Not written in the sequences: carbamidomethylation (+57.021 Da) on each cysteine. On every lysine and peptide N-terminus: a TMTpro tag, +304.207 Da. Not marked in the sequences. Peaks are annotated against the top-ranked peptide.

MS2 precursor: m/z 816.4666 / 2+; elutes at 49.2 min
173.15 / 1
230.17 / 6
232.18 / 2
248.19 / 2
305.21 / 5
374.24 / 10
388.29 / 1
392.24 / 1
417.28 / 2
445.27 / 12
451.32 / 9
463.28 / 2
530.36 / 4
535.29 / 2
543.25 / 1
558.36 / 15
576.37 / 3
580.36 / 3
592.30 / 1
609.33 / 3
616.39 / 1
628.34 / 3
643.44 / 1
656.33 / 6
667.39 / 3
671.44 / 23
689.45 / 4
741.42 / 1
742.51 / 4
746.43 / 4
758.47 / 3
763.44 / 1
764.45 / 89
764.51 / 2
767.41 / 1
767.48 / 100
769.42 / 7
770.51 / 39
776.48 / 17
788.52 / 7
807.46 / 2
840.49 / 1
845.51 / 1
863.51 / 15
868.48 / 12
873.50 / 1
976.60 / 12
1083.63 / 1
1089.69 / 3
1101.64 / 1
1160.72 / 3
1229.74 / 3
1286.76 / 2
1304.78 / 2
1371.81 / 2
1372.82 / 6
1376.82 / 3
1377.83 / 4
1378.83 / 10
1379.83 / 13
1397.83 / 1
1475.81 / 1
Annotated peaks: 451.32: y1 +K | 580.36: y2 +E | 667.39: y3 +S | 764.45: y4 +P | 863.51: y5 +V | 976.60: y6 +L | 1089.69: y7 +I | 1160.72: y8 +A | 543.25: b2 +S(ph)A | 656.33: b3 +I | 769.42: b4 +L | 868.48: b5 +V | 746.43: y4-H2O | 845.51: y5-H2O | 445.27: b2-H3PO4 | 558.36: b3-H3PO4 | 671.44: b4-H3PO4 | 770.51: b5-H3PO4 | 1083.63: b8-H3PO4 | 628.34: a3 | 741.42: a4 | 840.49: a5 | 767.48: precursor-H3PO4 2+ | 807.46: precursor-H2O 2+ | 305.21: intact tag
Possible identities:
1) S(ph)AILVPSEK (prob. 0.99)
Modified residues: phosphorylation on S1; Formula: C58[13C]14H125N12[15N]4O23P; Precursor mass error: -0.4 ppm; Explained intensity: 74%; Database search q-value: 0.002; Source protein: Microtubule-associated protein 2 (MAP2, P11137); Observed mass: 1630.919 Da; Order not shown by the fragments: none

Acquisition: The specimen is from Homo sapiens. Sample details: run type: fraction series; extract: Fe-NTA phosphopeptide enrichment; fraction: 13. The proteins were cleaved with trypsin. Instrument used: Orbitrap Ascend. Fragmentation used: HCD.